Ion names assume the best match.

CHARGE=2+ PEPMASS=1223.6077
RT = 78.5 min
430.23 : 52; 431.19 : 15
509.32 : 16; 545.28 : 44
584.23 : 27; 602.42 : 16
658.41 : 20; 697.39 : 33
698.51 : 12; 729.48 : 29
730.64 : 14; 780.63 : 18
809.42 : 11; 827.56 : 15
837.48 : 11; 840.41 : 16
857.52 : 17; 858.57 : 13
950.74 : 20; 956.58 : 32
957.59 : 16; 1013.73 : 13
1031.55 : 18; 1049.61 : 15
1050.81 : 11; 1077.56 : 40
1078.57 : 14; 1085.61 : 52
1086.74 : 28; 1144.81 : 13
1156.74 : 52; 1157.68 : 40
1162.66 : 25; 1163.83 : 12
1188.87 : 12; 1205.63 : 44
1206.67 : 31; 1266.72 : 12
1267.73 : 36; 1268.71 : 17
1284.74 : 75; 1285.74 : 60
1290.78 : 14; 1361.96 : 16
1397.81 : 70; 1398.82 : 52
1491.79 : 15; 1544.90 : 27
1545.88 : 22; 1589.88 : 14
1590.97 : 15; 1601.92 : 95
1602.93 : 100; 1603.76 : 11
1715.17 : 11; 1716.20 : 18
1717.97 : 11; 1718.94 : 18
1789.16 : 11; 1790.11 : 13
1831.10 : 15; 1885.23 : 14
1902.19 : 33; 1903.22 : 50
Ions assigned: y4 at 430.23, y5 at 545.28, y6 at 658.41, y7 at 729.48, y8 at 857.52, y9 at 956.58, y10 at 1085.61, y11 at 1156.74, y12 at 1284.74, y13 at 1397.81, y14 at 1544.90, y15 at 1601.92, b10 at 1049.61, b11 at 1162.66, b12 at 1290.78, b15 at 1589.88, b16 at 1717.97, b18 at 1902.19, y8-17 at 840.41, y12-18 at 1266.72, y12-17 at 1267.73, b8-18 at 827.56, b10-18 at 1031.55, y4 M+1 at 431.19, y7 M+1 at 730.64, y9 M+1 at 957.59, y10 M+1 at 1086.74, y11 M+1 at 1157.68, b11 M+1 at 1163.83, y12-17 M+1 at 1268.71, y12 M+1 at 1285.74, y13 M+1 at 1398.82, y14 M+1 at 1545.88, b15 M+1 at 1590.97, y15 M+1 at 1602.93
Call: STLAEDDIGFIQAEVQALDPDAK
P(correct): 99%
Also possible: none
Modifications: none; Molecular formula: C106H168N26O40; Calculated monoisotopic mass: 2445.1911 Da; Precursor mass error: +4.0 ppm; Explained intensity: 68%; Bond coverage: 12 of 22; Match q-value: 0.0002; Observed mass: 2445.201 Da; Order not fixed by the main ion series: S1-I8, P20-K23

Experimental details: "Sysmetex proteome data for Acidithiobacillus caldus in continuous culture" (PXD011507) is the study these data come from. The biological source of the sample is Acidithiobacillus caldus. Reference proteome of the acidophilic sulfur-oxidising bacterium Acidithiobacillus caldus grown axenically in continuous culture, part of a biomining project studying planktonic and biofilm cells of single and mixed acidophile cultures on chalcopyrite. Acetone-precipitated proteins dissolved in urea/thiourea, reduced with DTT, alkylated with iodoacetamide, digested with LysC then trypsin, desalted on STAGE tips; nano-LC with a 180 min gradient, Orbitrap MS/MS, positive mode, data-dependent acquisition. Experimental condition: strain: DSM 8584; genome: GCF_000175575.2; setting: axenic continuous culture, 38 °C; medium: Mackintosh basal salt medium with 5 mM potassium tetrathionate, pH 2.0. Protease used: trypsin. Measured on LTQ Orbitrap Elite (CID). Fragments were measured at unit resolution, so match them within 0.5 m/z.